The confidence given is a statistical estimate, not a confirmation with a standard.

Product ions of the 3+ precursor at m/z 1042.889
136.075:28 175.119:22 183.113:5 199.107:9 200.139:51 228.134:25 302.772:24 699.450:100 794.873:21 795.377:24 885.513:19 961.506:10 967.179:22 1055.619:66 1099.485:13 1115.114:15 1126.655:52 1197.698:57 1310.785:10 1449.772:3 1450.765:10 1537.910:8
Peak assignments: y1+ +R = 175.119; y6+ = 699.450; y8+ +AD = 885.513; y10+ +GI = 1055.619; y11+ +A = 1126.655; y12+ +A = 1197.698; y13+ +L = 1310.785; y15+ +NL = 1537.910; y22++ = 1115.114; y29++ = 1449.772; b2+ +NL = 228.134; a2+ = 200.139; internal PT = 199.107; imm. Y = 136.075
ID: NLPTGEGLN(+0.98)AATGEYVNLLAAGIADPVKVTR with an M+1 precursor (0.85)
Calculated mass: 3124.6404 Da | Matched intensity: 78% | Cleavages seen: 10 of 30 | Neutral mass: 3125.645 Da (M+1 peak)

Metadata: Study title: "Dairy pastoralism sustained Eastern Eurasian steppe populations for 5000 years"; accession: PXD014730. Ancient dental calculus from individuals at archaeological sites in the Eastern Eurasian steppe was analysed by shotgun proteomics to detect dietary milk proteins. The aim was to date the onset of ruminant and horse dairying across about 5000 years. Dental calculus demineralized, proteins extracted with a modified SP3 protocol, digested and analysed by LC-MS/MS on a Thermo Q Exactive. The sample: organism: Homo sapiens (ancient); material: dental calculus; extract: demineralized, SP3 protein extraction. The digest was prepared with trypsin. The peptides were measured on Q Exactive.